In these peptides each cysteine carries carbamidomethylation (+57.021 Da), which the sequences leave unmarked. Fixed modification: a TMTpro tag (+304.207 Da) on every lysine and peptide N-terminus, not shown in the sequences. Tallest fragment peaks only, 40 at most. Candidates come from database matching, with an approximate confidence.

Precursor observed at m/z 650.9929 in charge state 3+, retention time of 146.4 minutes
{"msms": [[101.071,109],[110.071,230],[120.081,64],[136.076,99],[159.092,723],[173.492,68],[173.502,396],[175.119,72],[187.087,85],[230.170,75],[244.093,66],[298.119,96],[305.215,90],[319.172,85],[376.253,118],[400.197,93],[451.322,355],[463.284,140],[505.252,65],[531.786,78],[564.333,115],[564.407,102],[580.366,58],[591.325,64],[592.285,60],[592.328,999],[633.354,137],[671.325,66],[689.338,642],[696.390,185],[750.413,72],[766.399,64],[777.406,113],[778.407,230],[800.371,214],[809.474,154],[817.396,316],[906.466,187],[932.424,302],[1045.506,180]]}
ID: ASEWQLDQPSWSGR, probability 0.99
Molecular formula: C80[13C]7H128N22[15N]2O27
Explained intensity: 67%
Cleavages seen: 12 of 13
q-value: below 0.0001
Protein's organism: Mus musculus
Measured neutral mass: 1949.957 Da
Ions assigned:
175.119: y1+
319.172: y3+
505.252: y4+
592.285: y5+
689.338: y6+
817.396: y7+
932.424: y8+
1045.506: y9+
376.253: b1+
463.284: b2+
592.328: b3+
778.407: b4+
906.466: b5+
671.325: y6-H2O+
800.371: y7-NH3+
400.197: y7-H2O++
564.333: a3+
750.413: a4+
244.093: int. DQ
101.071: imm. Q
159.092: imm. W
305.215: tag ion

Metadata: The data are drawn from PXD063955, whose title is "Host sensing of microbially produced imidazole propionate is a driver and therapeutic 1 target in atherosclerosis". Source organism: Mus musculus. The digest was prepared with trypsin. Instrument and fragmentation method: Orbitrap Fusion, HCD.